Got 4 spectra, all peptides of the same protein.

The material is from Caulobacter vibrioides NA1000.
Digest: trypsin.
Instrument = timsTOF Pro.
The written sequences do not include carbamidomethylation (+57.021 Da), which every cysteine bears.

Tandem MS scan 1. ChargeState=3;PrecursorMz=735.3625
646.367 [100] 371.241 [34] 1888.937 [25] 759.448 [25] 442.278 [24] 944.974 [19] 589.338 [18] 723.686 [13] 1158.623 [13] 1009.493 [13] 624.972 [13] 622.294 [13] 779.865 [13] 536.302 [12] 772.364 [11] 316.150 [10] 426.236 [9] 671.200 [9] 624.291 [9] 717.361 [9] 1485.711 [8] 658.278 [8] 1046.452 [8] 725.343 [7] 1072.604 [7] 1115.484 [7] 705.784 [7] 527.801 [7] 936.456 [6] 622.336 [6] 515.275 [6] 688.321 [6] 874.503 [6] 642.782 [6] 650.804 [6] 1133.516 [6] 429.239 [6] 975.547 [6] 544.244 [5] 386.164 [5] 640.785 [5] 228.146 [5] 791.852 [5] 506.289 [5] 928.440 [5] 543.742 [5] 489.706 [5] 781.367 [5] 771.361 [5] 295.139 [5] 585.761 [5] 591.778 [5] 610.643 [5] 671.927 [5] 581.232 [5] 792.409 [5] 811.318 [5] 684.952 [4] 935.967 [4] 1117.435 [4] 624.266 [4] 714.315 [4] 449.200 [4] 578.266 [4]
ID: SVEPPNFGSMSPTNIGFAPVR (0.99)
Matched peaks: y3 = 371.241, y4 = 442.278, y5 = 589.338, y6 = 646.367, y7 = 759.448, y10²⁺ = 536.302, y11 = 1158.623, y14²⁺ = 717.361, y18 = 1888.937, y18²⁺ = 944.974, y19²⁺ = 1009.493, b3 = 316.150, b6 = 624.291, b7 = 771.361, b10 = 1046.452, y18-H2O²⁺ = 935.967, y18-NH3²⁺ = 936.456, b11-H2O = 1115.484, internal PTNI = 426.236

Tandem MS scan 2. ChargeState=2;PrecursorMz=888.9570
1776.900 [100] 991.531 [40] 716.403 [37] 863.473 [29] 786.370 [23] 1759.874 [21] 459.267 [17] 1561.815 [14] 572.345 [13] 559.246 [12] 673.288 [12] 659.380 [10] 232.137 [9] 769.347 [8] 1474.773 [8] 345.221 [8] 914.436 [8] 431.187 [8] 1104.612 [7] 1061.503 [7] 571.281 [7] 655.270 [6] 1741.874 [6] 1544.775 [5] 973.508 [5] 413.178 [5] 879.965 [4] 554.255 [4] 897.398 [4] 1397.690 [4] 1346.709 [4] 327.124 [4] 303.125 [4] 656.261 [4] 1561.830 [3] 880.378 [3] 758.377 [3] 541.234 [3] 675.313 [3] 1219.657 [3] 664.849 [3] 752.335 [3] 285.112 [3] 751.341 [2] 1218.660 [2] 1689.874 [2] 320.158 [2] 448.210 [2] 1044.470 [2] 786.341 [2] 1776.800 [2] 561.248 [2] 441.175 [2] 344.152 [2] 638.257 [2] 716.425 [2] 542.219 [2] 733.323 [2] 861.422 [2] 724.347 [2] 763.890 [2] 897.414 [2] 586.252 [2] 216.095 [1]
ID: SQSQQNIQFGSLNIGR (0.99)
Matched peaks: y2 = 232.137, y3 = 345.221, y4 = 459.267, y5 = 572.345, y6 = 659.380, y7 = 716.403, y8 = 863.473, y9 = 991.531, y10 = 1104.612, y11 = 1218.660, y12 = 1346.709, y13 = 1474.773, y14 = 1561.815, y15 = 1689.874, b2 = 216.095, b3 = 303.125, b4 = 431.187, b5 = 559.246, b6 = 673.288, b7 = 786.370, b8 = 914.436, b9 = 1061.503, y9-H2O = 973.508, y12-H2O²⁺ = 664.849, y14-NH3 = 1544.775, b4-H2O = 413.178, b5-H2O = 541.234, b5-NH3 = 542.219, b6-H2O = 655.270, b6-NH3 = 656.261, b7-NH3 = 769.347, b8-NH3 = 897.414, b9-NH3 = 1044.470, a7 = 758.377, parent = 1776.900, y11+i = 1219.657

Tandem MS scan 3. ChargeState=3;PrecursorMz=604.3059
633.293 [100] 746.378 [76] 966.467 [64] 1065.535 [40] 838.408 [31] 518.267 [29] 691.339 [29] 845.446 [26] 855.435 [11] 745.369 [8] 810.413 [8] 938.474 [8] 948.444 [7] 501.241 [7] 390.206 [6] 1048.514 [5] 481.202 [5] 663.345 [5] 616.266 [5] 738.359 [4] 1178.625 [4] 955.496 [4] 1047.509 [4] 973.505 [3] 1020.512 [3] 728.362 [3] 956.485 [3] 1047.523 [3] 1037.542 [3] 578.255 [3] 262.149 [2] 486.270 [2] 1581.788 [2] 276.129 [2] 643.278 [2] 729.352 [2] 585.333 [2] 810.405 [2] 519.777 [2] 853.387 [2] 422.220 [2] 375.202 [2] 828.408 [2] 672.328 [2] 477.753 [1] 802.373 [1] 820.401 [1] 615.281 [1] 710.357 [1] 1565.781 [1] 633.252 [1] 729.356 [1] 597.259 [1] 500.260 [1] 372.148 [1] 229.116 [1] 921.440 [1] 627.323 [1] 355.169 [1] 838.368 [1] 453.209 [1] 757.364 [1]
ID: DLDHPIFQVIDQQSR (0.99)
Matched peaks: y2 = 262.149, y3 = 390.206, y4 = 518.267, y5 = 633.293, y6 = 746.378, y7 = 845.446, y8 = 973.505, b2 = 229.116, b4 = 481.202, b5 = 578.255, b6 = 691.339, b7 = 838.408, b8 = 966.467, b9 = 1065.535, b10 = 1178.625, y4-H2O = 500.260, y4-NH3 = 501.241, y5-H2O = 615.281, y5-NH3 = 616.266, y6-H2O = 728.362, y6-NH3 = 729.352, y8-H2O = 955.496, y8-NH3 = 956.485, y13-NH3 = 1565.781, b7-H2O = 820.401, b9-H2O = 1047.523, b9-NH3 = 1048.514, a4 = 453.209, a6 = 663.345, a7 = 810.413, a8 = 938.474, a9 = 1037.542, internal DQQ = 372.148, internal FQV = 375.202, internal PIFQ = 486.270

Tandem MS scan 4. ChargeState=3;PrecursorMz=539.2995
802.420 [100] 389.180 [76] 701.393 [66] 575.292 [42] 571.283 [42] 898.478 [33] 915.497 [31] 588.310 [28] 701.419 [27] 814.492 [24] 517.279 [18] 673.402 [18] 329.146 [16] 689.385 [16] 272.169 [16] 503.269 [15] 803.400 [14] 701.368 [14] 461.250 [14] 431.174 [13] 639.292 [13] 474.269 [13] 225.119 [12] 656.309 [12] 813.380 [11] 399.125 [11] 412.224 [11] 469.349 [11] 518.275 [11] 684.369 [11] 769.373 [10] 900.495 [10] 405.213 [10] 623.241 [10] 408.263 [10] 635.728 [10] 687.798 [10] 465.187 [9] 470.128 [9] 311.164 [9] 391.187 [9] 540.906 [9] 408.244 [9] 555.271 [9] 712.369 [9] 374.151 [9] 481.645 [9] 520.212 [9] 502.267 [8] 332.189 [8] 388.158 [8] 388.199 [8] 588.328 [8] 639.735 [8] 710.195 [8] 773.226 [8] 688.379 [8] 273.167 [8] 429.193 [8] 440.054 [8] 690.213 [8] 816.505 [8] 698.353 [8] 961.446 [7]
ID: KAPGYAILNLNAGWK (0.99)
Matched peaks: y4 = 461.250, y5 = 575.292, y6 = 688.379, y7 = 802.420, y8 = 915.497, b5 = 517.279, b6 = 588.310, b7 = 701.393, b8 = 814.492, y8-NH3 = 898.478, b6-NH3 = 571.283, b7-NH3 = 684.369, a7 = 673.402, internal APGY = 389.180, internal GYAI = 405.213, internal PGYAI = 502.267

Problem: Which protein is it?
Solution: TonB dependent receptor (CCNA_03615, A0A0H3CDK2).

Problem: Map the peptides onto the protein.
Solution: SQSQQNIQFGSLNIGR (224-239), DLDHPIFQVIDQQSR (318-332), SVEPPNFGSMSPTNIGFAPVR (465-485), KAPGYAILNLNAGWK (620-634).

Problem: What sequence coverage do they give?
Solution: Coverage by residue: 67 of 686 (10%).